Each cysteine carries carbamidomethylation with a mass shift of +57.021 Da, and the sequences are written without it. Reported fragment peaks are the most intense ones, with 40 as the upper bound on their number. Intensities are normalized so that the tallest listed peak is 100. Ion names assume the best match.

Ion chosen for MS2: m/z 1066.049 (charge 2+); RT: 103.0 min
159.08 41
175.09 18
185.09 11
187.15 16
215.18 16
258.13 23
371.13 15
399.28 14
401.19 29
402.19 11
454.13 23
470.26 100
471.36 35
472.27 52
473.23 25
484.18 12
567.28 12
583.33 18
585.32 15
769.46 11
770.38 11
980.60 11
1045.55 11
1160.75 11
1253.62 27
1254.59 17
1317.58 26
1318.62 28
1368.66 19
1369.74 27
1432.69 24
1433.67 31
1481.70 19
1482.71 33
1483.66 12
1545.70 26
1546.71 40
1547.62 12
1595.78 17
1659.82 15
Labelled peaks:
* 159.08 = immonium W
* 175.09 = y1
* 187.15 = a2
* 215.18 = b2
* 401.19 = b3
* 402.19 = b3 M+1
* 454.13 = b4-H2O
* 470.26 = y4
* 471.36 = y4 M+1
* 472.27 = b4
* 567.28 = b5-H2O
* 583.33 = y5
* 585.32 = b5
* 769.46 = y6
* 1045.55 = y8
* 1160.75 = y9
* 1318.62 = y11
* 1433.67 = y12
* 1546.71 = y13
* 1547.62 = y13 M+1
* 1659.82 = y14
Peptide: TLWAILDGTDQ[Deamidated]M[Oxidation]WLPVVR (95%)
PTMs: deamidation on Q11 and oxidation on M12; Elemental formula: C98H151N23O28S; Calculated mass: 2130.0820 Da; Bond coverage: 12 of 17; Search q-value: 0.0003; Species: Homo sapiens; Precursor neutral mass: 2130.083 Da

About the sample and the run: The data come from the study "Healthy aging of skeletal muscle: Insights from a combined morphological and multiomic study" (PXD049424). The biological material was derived from Homo sapiens. Experimental condition: material: skeletal muscle biopsy; clinical group: healthy (no neuromuscular disorder); extract: whole tissue protein lysate, tryptic digest. Cleavage enzyme: trypsin. Peptides were fragmented with HCD and the spectra were recorded on Orbitrap Fusion Lumos. Fragment masses are of low resolution, good to about 0.5 m/z.